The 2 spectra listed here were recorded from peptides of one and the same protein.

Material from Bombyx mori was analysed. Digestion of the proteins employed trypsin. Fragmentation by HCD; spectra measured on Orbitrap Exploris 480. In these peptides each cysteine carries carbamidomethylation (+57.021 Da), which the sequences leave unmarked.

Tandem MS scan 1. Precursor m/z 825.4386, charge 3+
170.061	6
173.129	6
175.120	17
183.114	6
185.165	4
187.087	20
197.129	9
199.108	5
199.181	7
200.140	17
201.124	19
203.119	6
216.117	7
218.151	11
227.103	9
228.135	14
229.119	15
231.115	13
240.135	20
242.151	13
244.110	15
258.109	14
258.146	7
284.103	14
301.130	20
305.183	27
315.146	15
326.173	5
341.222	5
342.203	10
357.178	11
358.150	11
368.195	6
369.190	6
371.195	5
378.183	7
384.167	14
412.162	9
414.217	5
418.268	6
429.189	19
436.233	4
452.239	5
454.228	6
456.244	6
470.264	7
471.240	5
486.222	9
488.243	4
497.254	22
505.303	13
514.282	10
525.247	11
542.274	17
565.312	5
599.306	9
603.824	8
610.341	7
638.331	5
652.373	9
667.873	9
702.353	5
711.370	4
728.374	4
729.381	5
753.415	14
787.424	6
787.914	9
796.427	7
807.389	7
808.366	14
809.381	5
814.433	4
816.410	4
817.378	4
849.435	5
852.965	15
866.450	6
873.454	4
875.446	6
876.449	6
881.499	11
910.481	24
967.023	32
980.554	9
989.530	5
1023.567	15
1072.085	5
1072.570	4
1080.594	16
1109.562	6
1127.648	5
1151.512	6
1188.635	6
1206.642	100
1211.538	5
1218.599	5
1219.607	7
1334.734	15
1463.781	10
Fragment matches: 218.151 (y2 +AK), 305.183 (y3 +S), 418.268 (y4 +I), 505.303 (y5 +S), 652.373 (y6 +F), 753.415 (y7 +T), 980.554 (y9 +VQ), 1206.642 (y11 +PE), 603.824 (y11^2), 1334.734 (y12 +K), 667.873 (y12^2), 1463.781 (y13 +E), 796.427 (y14^2 +Q), 852.965 (y15^2 +L), 910.481 (y16^2 +D), 967.023 (y17^2 +L), 1023.567 (y18^2 +L), 1080.594 (y19^2 +N), 315.146 (b3 +AGW), 429.189 (b4 +N), 542.274 (b5 +L), 200.140 (y2-H2O), 201.124 (y2-NH3), 1188.635 (y11-H2O), 787.424 (y14-H2O^2), 787.914 (y14-NH3^2), 1072.085 (y19-NH3^2), 412.162 (b4-NH3), 525.247 (b5-NH3), 638.331 (b6-NH3), 866.450 (b8-NH3), 514.282 (a5), 199.108 (int(PE-CO)), 227.103 (int(PE)), 228.135 (int(NL)), 229.119 (int(LD)), 240.135 (int(EK-H2O)), 242.151 (int(LQ)), 244.110 (int(GW)), 258.109 (int(QE)), 258.146 (int(EK)), 301.130 (int(WN)), 326.173 (int(PEV)), 341.222 (int(NLL)), 342.203 (int(LLD)), 357.178 (int(DLQ)), 358.150 (int(GWN)), 371.195 (int(LQE)), 414.217 (int(WNL)), 456.244 (int(NLLD)), 470.264 (int(LDLQ)), 471.240 (int(GWNL)), 486.222 (int(DLQE)), 702.353 (int(PEVQTF))
Peptide: AGWNLLDLQEKPEVQTFSISAK (confidence 99%)

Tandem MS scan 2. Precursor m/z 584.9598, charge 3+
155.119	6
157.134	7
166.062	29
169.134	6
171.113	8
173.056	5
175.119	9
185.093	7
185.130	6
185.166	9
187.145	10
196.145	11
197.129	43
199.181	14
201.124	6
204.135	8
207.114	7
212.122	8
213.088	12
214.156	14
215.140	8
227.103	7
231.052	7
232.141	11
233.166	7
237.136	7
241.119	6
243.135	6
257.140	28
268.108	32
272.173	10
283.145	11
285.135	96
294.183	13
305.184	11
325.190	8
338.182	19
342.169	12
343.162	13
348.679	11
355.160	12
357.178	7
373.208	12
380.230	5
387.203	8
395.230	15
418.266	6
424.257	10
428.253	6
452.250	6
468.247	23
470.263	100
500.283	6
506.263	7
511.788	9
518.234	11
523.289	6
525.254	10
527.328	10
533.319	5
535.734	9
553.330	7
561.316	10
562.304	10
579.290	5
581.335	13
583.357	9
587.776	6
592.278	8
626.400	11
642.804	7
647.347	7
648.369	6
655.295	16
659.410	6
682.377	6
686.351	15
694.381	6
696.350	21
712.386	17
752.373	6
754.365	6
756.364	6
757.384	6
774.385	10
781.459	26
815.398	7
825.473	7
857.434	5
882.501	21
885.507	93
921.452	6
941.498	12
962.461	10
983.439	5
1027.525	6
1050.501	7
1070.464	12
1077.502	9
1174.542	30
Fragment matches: 294.183 (y2 +FK), 395.230 (y3 +T), 523.289 (y4 +Q), 686.351 (y5 +Y), 815.398 (y6 +E), 962.461 (y7 +F), 1077.502 (y8 +D), 1174.542 (y9 +P), 587.776 (y9^2), 756.364 (y12^2 +TVH), 506.263 (y4-NH3), 325.190 (b3-H2O), 424.257 (b4-H2O), 561.316 (b5-H2O), 562.304 (b5-NH3), 774.385 (b7-NH3), 387.203 (b7-H2O^2), 921.452 (b8-NH3), 1050.501 (b9-NH3), 525.254 (b9-H2O^2), 214.156 (a2), 579.290 (precursor-NH3^3)
Peptide: QITVHPDFEYQTFK (confidence 99%)
Looks chimeric with: DGLALTLSNDVHGNDGR/3 at m/z 585.29, with 173.056 (b2), 175.119 (y1), 232.141 (y2), 357.178 (b4), 470.263 (b5), 518.234 (y5), 655.295 (y6), 754.365 (y7), 1070.464 (y10)

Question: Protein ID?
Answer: Peptidase S1 domain-containing protein (A0A8R1WIG0).

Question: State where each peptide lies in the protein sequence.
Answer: AGWNLLDLQEKPEVQTFSISAK (300-321), QITVHPDFEYQTFK (322-335).

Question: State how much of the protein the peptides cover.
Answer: Sequence coverage is 7% (36 of 485 residues).